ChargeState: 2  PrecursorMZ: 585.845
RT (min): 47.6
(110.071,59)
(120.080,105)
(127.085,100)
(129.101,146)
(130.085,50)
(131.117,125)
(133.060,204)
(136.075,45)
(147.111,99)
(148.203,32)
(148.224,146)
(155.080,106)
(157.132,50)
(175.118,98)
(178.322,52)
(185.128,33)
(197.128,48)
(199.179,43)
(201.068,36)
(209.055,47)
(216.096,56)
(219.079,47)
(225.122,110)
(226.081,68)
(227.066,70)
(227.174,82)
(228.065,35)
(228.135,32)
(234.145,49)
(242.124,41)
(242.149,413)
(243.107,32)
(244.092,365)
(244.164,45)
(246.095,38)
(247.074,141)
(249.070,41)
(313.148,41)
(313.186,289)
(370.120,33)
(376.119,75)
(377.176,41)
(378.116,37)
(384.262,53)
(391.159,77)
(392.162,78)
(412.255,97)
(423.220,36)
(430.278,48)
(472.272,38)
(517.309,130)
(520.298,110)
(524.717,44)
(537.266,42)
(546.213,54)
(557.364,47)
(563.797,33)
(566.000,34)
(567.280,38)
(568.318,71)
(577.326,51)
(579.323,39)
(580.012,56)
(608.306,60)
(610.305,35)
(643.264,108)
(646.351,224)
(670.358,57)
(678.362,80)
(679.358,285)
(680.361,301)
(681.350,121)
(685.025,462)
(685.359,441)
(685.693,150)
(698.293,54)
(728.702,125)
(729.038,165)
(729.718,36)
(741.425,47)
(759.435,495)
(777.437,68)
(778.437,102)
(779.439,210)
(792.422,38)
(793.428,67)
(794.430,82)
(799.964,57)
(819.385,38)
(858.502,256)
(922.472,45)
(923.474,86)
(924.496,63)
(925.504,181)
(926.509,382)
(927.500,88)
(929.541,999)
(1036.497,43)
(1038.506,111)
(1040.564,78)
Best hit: IQAVIESGVVR
Conf.: 0.99
Modified residues: none
Explained intensity: 31%
Cleavages seen: 7 of 10
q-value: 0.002
Ion assignments:
- y1, 175.118
- y4, 430.278
- y5, 517.309
- y6, 646.351
- y7, 759.435
- y8, 858.502
- y9, 929.541
- b2, 242.149
- b3, 313.186
- b4, 412.255
- y10-NH3, 1040.564
- y10-H2O++, 520.298
- b2-NH3, 225.122
- a4, 384.262
- precursor-NH3++, 577.326
Probably mixed in: DQFVTTELSK, charge 2, m/z 584.30; its peaks: y1 147.111, y2 234.145, b2 244.092, b3 391.159, y6 678.362, y7 777.437, y8 924.496

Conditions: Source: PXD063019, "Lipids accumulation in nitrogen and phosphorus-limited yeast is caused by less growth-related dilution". The study covers Yarrowia lipolytica and Rhodotorula toruloides. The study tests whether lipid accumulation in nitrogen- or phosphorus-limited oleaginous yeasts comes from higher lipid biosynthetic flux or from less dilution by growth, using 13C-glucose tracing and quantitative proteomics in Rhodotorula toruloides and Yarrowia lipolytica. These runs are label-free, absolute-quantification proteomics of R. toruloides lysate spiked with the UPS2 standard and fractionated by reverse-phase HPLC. Recorded for this sample: strain: IFO0880; material: cells; method: label-free data-dependent acquisition, Orbitrap Fusion Lumos. Digest: trypsin. Fragmentation used: HCD.